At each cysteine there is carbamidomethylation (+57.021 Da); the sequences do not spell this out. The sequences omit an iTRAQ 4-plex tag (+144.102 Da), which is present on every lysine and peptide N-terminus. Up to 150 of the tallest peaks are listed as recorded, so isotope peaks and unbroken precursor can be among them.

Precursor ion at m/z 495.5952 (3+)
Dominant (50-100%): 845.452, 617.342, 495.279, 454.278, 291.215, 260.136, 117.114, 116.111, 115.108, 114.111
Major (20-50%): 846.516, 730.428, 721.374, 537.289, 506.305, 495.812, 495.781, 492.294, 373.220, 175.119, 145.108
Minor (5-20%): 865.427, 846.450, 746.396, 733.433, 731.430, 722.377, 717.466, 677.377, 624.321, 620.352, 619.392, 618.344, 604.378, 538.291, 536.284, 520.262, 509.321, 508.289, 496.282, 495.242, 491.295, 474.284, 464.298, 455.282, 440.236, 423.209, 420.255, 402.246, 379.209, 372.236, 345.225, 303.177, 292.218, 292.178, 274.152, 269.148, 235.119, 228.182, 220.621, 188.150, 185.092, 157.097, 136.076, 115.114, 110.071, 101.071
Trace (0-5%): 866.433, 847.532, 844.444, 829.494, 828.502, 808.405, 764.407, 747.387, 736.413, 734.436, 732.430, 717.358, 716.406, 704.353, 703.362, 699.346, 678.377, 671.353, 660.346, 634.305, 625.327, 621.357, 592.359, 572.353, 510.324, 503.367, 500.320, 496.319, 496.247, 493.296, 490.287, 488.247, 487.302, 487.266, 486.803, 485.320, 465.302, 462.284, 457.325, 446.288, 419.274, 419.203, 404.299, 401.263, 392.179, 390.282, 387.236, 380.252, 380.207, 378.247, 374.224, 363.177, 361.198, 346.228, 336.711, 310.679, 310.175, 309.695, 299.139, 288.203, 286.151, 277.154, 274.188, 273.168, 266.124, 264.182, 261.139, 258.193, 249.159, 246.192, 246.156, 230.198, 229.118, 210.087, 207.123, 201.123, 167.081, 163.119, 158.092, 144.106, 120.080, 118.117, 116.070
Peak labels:
175.12,y1 +R
303.18,y2 +Q
440.24,y3 +H
220.62,y3²⁺
537.29,y4 +P
269.15,y4²⁺
624.32,y5 +S
721.37,y6 +P
808.41,y7 +S
865.43,y8 +G
292.18,b1 +F
379.21,b2 +S
492.29,b3 +L
620.35,b4 +Q
677.38,b5 +G
764.41,b6 +S
158.09,y1-NH3
286.15,y2-NH3
423.21,y3-NH3
520.26,y4-NH3
703.36,y6-H2O
704.35,y6-NH3
361.20,b2-H2O
474.28,b3-H2O
660.35,b5-NH3
746.40,b6-H2O
264.18,a1
464.30,a3
592.36,a4
736.41,a6
363.18,internal PHQ
419.20,internal PSPH
101.07,immonium Q
110.07,immonium H
120.08,immonium F
145.11,tag ion
114.11,reporter
115.11,reporter
115.11,reporter
116.11,reporter
117.11,reporter
118.12,reporter isotope
465.30,a3 isotope
493.30,b3 isotope
538.29,y4 isotope
621.36,b4 isotope
625.33,y5 isotope
678.38,b5 isotope
722.38,y6 isotope
866.43,y8 isotope
Proposed peptide: FSLQGSPSPHQR (99%)
Precursor mass error: -1.1 ppm
Bond coverage: 11 of 11
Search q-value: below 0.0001
Protein: Sperm head and tail associated protein (Nsun4, C4P6S0)
Residues: 145-156
Protein's organism: Mus musculus
Observed mass: 1483.764 Da
Residues the ladder does not order: none

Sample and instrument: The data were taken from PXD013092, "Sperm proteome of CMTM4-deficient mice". Source organism: Mus musculus. Recorded for this sample: material: sperm; itraq mix: Cmtm4 knockout and wild type. Proteins were proteolysed with trypsin. Acquisition instrument: Q Exactive.